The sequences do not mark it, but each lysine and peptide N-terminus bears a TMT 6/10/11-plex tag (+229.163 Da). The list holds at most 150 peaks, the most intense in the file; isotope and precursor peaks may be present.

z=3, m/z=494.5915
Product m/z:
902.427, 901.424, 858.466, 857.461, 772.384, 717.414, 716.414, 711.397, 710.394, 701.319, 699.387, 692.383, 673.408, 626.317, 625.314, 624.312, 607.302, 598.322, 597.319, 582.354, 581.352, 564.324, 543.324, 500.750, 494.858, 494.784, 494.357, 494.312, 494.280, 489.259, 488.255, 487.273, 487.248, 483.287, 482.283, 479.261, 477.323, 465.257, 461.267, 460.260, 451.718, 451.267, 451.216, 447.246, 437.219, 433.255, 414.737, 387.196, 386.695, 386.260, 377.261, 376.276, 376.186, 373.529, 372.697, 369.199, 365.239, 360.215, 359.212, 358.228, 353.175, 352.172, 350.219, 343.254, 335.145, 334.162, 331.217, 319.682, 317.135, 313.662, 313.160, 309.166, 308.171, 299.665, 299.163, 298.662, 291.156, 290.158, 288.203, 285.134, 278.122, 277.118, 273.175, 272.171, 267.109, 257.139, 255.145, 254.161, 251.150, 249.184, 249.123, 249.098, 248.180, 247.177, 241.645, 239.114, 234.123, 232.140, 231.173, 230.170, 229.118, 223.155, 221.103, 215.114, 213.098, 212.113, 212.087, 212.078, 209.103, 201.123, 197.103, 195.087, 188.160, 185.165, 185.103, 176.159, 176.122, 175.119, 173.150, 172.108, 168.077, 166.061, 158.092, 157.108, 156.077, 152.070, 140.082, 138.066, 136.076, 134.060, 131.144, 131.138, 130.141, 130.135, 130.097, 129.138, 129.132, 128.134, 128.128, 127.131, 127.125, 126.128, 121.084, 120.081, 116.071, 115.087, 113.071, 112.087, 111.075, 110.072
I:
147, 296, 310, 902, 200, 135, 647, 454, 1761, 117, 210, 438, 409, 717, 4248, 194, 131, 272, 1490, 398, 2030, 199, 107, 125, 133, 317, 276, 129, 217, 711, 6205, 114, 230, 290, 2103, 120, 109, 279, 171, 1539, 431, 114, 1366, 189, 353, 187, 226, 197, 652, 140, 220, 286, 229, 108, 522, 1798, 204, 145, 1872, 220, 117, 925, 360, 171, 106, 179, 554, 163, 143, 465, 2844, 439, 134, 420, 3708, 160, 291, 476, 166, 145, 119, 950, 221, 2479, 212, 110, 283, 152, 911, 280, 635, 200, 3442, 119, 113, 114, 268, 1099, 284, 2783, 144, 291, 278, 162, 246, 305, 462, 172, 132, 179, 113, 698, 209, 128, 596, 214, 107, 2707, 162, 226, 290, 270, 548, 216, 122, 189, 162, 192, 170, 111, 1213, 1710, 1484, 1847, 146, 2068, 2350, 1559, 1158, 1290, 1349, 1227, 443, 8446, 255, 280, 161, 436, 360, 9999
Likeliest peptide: EEHFEVLHGR
P(correct): 0.99
Modifications: only the fixed ones; Molecular formula: C63[13C]4H101N18[15N]O19; Theoretical neutral mass: 1480.7626 Da; Error: -6.7 ppm; Share of listed intensity explained: 78%; Bond coverage: 9 of 9; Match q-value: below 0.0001; Protein: Titin (TTN, A0A5F5PKC5); Residues: 772-781; Taxon: Equus caballus; Order not shown by the fragments: none
Fragment matches: 110.072 is Imm-H, 120.081 is Imm-F, 488.255 is b2, 625.314 is b3, 313.160 is b3++, 230.170 is cleaved tag, 175.119 is y1, 129.132 is tag reporter, 482.283 is y4, 129.138 is tag reporter, 581.352 is y5, 359.212 is b1, 130.135 is tag reporter, 369.199 is y3, 710.394 is y6, 131.138 is tag reporter, 128.134 is tag reporter, 460.260 is a2, 597.319 is a3, 130.141 is tag reporter, 451.216 is b5++, 127.125 is tag reporter, 127.131 is tag reporter, 126.128 is tag reporter, 131.144 is tag reporter, 128.128 is tag reporter, 232.140 is y2, 277.118 is internal-FE, 352.172 is y3-NH3, 251.150 is internal-LH, 857.461 is y7, 626.317 is b3 iso1, 489.259 is b2 iso1, 195.087 is internal-HG, 386.695 is b4++, 249.123 is internal-FE-CO, 185.103 is y3++, 331.217 is a1, 158.092 is y1-NH3, 313.662 is b3++ iso1, 711.397 is y6 iso1, 121.084 is Imm-F iso1, 692.383 is y6-H2O, 112.087 is Imm-R-NH3, 451.718 is b5++ iso1, 582.354 is y5 iso1, 111.075 is Imm-H iso1, 350.219 is internal-VLH, 858.466 is y7 iso1, 901.424 is b5, 223.155 is internal-LH-CO, 483.287 is y4 iso1, 231.173 is cleaved tag iso1, 465.257 is y4-NH3, 598.322 is a3 iso1, 376.186 is internal-FEV, 157.108 is y1-H2O, 267.109 is internal-EH, 772.384 is b4, 249.098 is internal-EH-H2O, 564.324 is y5-NH3, 387.196 is b4++ iso1, 201.123 is internal-EV-CO, 461.267 is a2 iso1, 215.114 is y2-NH3, 902.427 is b5 iso1, 285.134 is internal-HF, 360.215 is b1 iso1, 229.118 is internal-EV, 308.171 is internal-LHG, 607.302 is b3-H2O, 500.750 is b6++, 479.261 is internal-EVLH, 278.122 is internal-FE iso1, 353.175 is y3-NH3 iso1, 239.114 is internal-EH-CO, 241.645 is y4++, 257.139 is internal-HF-CO, 176.122 is y1 iso1

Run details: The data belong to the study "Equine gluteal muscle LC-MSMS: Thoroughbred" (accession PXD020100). Sampled organism(s): Equus caballus. The sample: strain: Thoroughbred; material: gluteus medius muscle; mixed groups: 5 RER-susceptible and 5 control horses in one TMT11 multiplex. Peptides were produced with trypsin as the protease. Spectrometer: Q Exactive HF.